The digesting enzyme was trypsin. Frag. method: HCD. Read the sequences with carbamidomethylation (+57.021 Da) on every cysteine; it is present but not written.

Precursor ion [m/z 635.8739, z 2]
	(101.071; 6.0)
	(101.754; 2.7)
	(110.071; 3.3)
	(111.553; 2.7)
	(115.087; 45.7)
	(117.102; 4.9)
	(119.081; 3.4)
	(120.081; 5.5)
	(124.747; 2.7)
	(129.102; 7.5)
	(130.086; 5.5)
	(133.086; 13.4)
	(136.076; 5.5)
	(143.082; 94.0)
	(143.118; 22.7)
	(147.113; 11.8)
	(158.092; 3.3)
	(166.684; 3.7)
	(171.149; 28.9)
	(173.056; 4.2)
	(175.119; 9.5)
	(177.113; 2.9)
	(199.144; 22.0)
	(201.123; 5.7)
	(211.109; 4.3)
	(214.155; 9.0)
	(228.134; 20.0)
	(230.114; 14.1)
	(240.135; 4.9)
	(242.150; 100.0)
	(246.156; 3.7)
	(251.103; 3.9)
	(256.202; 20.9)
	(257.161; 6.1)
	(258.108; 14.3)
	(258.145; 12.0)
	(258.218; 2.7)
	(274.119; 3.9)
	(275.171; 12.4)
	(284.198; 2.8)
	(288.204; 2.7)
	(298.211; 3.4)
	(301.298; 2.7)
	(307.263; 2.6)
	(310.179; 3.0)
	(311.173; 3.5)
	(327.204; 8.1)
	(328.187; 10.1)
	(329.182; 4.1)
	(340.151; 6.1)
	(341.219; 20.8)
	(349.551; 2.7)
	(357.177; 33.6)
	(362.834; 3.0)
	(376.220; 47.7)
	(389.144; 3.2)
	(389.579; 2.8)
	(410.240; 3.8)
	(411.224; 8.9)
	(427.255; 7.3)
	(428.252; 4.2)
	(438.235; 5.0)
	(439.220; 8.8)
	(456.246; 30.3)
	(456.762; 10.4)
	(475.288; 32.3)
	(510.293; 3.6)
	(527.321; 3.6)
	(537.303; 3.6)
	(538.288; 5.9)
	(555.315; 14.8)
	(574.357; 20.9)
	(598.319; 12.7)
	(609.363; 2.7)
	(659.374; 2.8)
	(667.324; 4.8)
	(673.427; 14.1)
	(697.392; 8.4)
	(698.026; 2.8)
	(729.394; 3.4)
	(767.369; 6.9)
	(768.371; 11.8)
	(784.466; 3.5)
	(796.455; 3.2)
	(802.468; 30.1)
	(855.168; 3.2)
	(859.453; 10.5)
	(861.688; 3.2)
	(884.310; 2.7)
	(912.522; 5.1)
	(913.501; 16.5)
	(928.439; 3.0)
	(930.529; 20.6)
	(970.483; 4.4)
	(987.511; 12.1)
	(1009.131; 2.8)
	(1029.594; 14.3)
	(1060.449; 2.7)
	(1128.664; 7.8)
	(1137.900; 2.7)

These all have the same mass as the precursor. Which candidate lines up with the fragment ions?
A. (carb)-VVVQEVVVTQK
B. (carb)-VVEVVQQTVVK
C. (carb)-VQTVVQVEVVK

A; (carb)-VVVQEVVVTQK. b and y ion matches: 16 for A, 7 for B and 3 for C.

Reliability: 99%
What each peak is:
imm. Q	101.071
a1	115.087
y1-H2O	129.102
y1-NH3	130.086
b1	143.082
y1	147.113
internal VV-CO	171.149
internal VV	199.144
internal VT	201.123
a2	214.155
internal VQ	228.134
internal TQ	230.114
b2	242.150
y2-H2O	257.161
internal QE	258.108
y2-NH3	258.145
y2	275.171
internal VVV	298.211
internal EVV-H2O	310.179
internal VTQ-H2O	311.173
internal VVQ	327.204
internal EVV	328.187
internal VTQ	329.182
b3	341.219
internal VQE	357.177
y3	376.220
internal EVVV	427.255
internal VVTQ	428.252
internal VVQE	456.246
y8-H2O²⁺	456.762
y4	475.288
y5	574.357
b5	598.319
y6	673.427
b6	697.392
b7	796.455
y7	802.468
y8-H2O	912.522
y8-NH3	913.501
y8	930.529
y9	1029.594
y10	1128.664